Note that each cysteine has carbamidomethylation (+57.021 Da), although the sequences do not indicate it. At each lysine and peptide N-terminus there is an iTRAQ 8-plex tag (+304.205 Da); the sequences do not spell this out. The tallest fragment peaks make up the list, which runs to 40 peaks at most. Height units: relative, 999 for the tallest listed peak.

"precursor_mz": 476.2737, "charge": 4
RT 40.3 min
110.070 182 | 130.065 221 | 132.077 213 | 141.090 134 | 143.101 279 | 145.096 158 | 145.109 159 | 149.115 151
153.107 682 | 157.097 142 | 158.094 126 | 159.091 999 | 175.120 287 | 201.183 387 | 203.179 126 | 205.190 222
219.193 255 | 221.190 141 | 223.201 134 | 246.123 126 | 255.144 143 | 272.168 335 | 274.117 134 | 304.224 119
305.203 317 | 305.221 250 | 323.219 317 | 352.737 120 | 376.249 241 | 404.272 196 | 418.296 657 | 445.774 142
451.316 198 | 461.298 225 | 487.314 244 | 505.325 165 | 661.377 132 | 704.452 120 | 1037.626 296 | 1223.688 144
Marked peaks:
175.120  y1+
272.168  y2+
352.737  y3++
445.774  y4++
1037.626  y5+
1223.688  y6+
418.296  b1+
505.325  b2+
158.094  y1-NH3+
255.144  y2-NH3+
487.314  b2-H2O+
661.377  b4-H2O+
159.091  Imm-W
Interpretation: LSSSWFWKPR, probability 99%
Mods: only the fixed ones; Precursor error: -6.1 ppm; Explained intensity: 39%; Bonds covered: 8 of 9; Protein match: Gasdermin D (GSDMD, A0ABI7VV25); Position in protein: 44-53; Protein's organism: Felis catus; Observed mass: 1901.066 Da

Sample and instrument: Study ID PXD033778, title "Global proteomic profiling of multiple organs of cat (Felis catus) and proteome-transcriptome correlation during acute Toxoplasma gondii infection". Sample: Felis catus. The sample: time: 7 days post-infection. Protein digestion was performed with trypsin. Spectra from TripleTOF 5600.